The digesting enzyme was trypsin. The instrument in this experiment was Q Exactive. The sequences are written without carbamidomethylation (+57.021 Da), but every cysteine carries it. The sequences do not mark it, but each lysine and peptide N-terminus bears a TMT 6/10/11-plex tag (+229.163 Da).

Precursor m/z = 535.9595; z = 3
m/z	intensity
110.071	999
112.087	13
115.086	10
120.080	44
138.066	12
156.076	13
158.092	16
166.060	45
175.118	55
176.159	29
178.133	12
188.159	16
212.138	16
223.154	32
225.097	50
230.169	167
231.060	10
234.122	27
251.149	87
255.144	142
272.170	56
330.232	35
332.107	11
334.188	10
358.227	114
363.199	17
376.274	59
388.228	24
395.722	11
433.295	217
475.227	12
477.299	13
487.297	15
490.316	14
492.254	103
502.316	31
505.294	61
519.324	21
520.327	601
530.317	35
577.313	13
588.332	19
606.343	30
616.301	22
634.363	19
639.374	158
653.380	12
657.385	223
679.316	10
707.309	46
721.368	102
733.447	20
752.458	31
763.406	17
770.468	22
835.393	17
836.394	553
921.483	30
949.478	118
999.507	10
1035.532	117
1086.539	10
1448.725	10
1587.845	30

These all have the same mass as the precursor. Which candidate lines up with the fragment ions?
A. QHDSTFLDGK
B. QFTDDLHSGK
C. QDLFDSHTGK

B fits best. Matched b and y ion counts: 3 for A, 12 for B and 3 for C.

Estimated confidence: very high
Ions assigned: 110.071 (imm. H), 520.327 (y3+), 836.394 (b5+), 657.385 (y4+), 433.295 (y2+), 230.169 (intact tag), 639.374 (y4-H2O+), 949.478 (b6+), 358.227 (b1+), 492.254 (y7-NH3++), 721.368 (b4+), 251.149 (internal-LH), 505.294 (b2+), 376.274 (y1+), 225.097 (internal-HS), 120.080 (imm. F), 330.232 (a1+), 223.154 (internal-LH-CO), 502.316 (y3-H2O+), 752.458 (y5-H2O+), 606.343 (b3+), 921.483 (a6+), 770.468 (y5+), 588.332 (b3-H2O+), 477.299 (a2+), 332.107 (internal-TDD), 1086.539 (b7+), 231.060 (internal-DD)